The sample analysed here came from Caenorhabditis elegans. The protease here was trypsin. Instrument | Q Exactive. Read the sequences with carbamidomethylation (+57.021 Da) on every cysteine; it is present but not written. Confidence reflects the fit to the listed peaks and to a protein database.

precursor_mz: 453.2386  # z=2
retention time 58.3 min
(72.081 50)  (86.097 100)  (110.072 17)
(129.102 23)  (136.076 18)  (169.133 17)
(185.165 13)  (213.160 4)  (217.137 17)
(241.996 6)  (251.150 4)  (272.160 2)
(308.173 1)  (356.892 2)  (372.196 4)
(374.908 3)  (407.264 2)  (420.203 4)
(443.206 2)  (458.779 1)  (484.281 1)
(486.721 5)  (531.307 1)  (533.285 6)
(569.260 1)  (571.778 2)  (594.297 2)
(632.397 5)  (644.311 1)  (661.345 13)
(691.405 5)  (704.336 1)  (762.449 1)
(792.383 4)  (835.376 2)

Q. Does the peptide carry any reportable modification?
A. Modifications to report: none.

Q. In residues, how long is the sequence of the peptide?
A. The peptide has 7 residues.

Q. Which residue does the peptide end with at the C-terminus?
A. R, that is, arginine.

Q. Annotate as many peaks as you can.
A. {"y3": 420.203, "y4": 533.285, "y5": 661.345, "y6": 792.383, "y5-NH3": 644.311, "a2": 217.137, "immonium L/I": 86.097}

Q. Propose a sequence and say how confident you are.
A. IMQINMR
Conf.: 0.99

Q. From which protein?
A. DeHydrogenases, Short chain (cror-2, Q9N5G2), residues 118 to 124; number of other genes with the same peptide: 1.

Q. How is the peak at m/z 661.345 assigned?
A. Identity of m/z 661.345: y5 - the last 5 residues (QINMR), charge 1+.

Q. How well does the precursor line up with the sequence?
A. The m/z calculates to 453.2384, so the error is +0.4 ppm.